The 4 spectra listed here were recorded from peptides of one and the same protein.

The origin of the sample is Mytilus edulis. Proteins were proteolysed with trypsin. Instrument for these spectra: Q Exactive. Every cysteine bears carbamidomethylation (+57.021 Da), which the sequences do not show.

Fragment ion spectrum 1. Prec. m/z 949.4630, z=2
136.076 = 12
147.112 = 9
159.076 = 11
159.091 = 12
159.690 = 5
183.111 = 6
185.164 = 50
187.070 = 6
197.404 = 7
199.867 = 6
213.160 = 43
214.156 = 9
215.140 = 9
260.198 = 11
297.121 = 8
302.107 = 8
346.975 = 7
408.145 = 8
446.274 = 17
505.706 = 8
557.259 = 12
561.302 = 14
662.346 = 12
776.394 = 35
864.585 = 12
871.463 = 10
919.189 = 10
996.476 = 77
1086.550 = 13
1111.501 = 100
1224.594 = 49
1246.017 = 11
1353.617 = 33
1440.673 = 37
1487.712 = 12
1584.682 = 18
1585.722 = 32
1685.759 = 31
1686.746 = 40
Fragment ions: 1111.501 y9 | 996.476 y8 | 185.164 a2 | 1224.594 y10 | 213.160 b2 | 1440.673 y12 | 776.394 y6 | 1353.617 y11 | 1685.759 y15 | 446.274 y3 | 561.302 y4 | 136.076 imm Y | 662.346 y5 | 159.091 imm W | 260.198 y2 | 159.076 internal TG | 215.140 internal LT | 147.112 y1
First choice: VLTGSSELDGYNTDWLK
Match probability: 0.99
Runners-up: none

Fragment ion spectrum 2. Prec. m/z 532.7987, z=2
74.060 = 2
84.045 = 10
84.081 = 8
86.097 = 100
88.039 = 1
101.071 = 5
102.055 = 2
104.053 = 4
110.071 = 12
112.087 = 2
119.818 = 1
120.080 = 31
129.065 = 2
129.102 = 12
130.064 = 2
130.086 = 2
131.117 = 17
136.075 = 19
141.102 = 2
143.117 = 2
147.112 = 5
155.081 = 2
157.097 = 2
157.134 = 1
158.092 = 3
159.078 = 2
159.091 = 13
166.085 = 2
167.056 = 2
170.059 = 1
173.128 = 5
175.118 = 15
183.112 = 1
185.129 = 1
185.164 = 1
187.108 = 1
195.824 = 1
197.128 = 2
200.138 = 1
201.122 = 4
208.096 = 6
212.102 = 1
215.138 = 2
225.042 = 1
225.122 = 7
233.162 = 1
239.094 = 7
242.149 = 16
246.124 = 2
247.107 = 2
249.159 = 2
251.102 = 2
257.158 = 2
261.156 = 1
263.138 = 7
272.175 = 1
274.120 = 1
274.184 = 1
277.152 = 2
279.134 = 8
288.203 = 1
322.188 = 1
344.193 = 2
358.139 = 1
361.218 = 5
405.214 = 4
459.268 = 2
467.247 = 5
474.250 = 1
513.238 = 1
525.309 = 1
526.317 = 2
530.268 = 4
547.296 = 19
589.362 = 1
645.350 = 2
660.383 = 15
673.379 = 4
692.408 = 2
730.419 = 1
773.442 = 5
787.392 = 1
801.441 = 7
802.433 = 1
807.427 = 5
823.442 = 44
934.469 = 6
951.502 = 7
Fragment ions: 86.097 imm L/I | 823.442 y6 | 136.075 imm Y | 547.296 y4 | 242.149 b2 | 175.118 y1 | 660.383 y5 | 159.091 imm W | 84.045 imm Q-NH3 | 225.122 b2-NH3 | 951.502 y7 | 934.469 y7-NH3 | 467.247 y7-H2O 2+ | 361.218 y3 | 101.071 imm Q | 530.268 y4-NH3 | 405.214 b3 | 158.092 y1-NH3 | 249.159 internal YI-CO | 344.193 y3-NH3 | 112.087 imm R-NH3 | 277.152 internal YI | 246.124 internal WS-CO | 257.158 y2-NH3 | 187.108 internal SV | 274.184 y2 | 274.120 internal WS
First choice: IQYIWSVR
Match probability: 0.99
Runners-up: none

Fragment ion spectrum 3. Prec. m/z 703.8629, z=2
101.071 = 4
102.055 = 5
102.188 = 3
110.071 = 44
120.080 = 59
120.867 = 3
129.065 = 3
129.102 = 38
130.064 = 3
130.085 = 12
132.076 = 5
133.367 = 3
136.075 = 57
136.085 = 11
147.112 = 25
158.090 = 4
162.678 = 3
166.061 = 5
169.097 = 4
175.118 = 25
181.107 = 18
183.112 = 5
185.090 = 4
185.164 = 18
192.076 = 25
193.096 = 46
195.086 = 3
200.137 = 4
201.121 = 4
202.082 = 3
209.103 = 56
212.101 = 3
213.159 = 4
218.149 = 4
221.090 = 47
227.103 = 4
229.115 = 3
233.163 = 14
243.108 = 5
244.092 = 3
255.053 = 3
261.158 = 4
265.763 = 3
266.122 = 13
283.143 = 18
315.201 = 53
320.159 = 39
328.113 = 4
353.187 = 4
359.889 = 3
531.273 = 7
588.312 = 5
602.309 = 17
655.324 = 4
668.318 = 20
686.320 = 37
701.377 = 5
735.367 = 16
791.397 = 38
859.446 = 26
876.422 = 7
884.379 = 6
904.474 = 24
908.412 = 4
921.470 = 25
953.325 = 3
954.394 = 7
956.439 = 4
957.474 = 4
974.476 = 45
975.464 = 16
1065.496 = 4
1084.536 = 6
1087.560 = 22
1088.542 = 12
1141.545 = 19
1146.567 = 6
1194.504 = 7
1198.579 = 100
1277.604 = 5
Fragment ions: 136.075 imm Y | 315.201 y3 | 221.090 b2 | 193.096 a2 | 974.476 y10 | 320.159 b3 | 129.102 y1-H2O | 859.446 y9 | 147.112 y1 | 1087.560 y11 | 602.309 y6 | 130.085 y1-NH3 | 531.273 y5 | 102.055 imm E | 701.377 y7 | 218.149 y2 | 201.121 y2-NH3 | 200.137 y2-H2O
First choice: GYVIDGTVASEPAK
Match probability: 0.99
Runners-up: none

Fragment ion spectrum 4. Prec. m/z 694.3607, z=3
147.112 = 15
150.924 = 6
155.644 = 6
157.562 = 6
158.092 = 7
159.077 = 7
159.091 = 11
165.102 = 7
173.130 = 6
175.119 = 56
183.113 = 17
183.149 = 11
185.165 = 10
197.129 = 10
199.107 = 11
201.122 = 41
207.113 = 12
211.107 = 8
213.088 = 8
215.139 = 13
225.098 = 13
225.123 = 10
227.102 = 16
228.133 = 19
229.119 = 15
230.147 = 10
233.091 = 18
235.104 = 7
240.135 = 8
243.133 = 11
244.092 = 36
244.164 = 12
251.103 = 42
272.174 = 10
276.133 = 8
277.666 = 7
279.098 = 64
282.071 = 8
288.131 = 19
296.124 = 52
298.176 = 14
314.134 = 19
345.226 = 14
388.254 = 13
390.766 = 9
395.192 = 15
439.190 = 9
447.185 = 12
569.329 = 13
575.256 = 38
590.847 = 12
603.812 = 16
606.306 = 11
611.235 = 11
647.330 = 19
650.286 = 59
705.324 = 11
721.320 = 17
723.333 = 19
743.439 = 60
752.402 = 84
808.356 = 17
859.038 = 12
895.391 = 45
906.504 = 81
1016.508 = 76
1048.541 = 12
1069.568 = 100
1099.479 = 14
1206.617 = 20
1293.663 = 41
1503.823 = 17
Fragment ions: 1069.568 y9 | 752.402 y13 2+ | 906.504 y8 | 279.098 b2 | 743.439 y7 | 175.119 y1 | 251.103 a2 | 1293.663 y11 | 201.122 internal SI | 1206.617 y10 | 647.330 y11 2+ | 183.113 internal SI-H2O | 1503.823 y13 | 603.812 y10 2+ | 229.119 internal VE | 345.226 y3 | 298.176 internal SIP | 225.098 internal SH | 447.185 b4-H2O | 211.107 internal VE-H2O | 158.092 y1-NH3 | 173.130 internal SI-CO
First choice: YDVSIPLSHYYGLVEAVR
Match probability: 0.99
Runners-up: none

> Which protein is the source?
D-2-hydroxyglutarate dehydrogenase, mitochondrial (MEDL_62407, A0A8S3V789).

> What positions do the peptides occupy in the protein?
VLTGSSELDGYNTDWLK (68-84), GYVIDGTVASEPAK (356-369), IQYIWSVR (370-377), YDVSIPLSHYYGLVEAVR (393-410).

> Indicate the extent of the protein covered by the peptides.
The coverage comes to 57 of 513 residues, or 11%.